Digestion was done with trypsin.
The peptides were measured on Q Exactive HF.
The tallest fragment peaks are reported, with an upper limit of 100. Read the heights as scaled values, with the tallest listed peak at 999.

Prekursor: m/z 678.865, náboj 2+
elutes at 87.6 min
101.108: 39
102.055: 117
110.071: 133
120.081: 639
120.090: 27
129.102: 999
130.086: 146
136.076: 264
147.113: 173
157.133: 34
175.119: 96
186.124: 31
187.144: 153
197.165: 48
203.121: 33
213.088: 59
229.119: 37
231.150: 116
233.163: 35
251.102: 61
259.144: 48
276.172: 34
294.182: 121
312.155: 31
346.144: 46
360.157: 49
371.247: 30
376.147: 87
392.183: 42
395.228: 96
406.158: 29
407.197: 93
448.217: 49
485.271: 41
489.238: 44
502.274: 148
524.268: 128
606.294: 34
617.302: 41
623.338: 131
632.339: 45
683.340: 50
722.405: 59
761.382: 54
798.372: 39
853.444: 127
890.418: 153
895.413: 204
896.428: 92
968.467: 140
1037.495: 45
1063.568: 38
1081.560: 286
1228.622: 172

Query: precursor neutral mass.
1355.715 Da. Working: subtract the proton mass 1.00728 from the m/z, then multiply by 2.

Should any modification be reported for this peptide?
No, none to report.

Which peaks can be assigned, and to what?
101.108 [a1], 102.055 [E immonium], 120.081 [F immonium], 129.102 [y1-H2O], 130.086 [y1-NH3], 147.113 [y1], 229.119 [int LD], 259.144 [b2-NH3], 276.172 [b2], 294.182 [y2], 346.144 [int DMV], 360.157 [int LDM], 371.247 [b3-H2O], 395.228 [y3], 524.268 [y4], 606.294 [y10-NH3++], 617.302 [b5-H2O], 623.338 [y5], 722.405 [y6], 853.444 [y7], 968.467 [y8], 1081.560 [y9], 1228.622 [y10]

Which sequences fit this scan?
KFLDMVVETFK (0.99)

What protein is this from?
NAD-dependent succinate-semialdehyde dehydrogenase (IGS65_007430, A0AAX1K196), residues 279 to 289.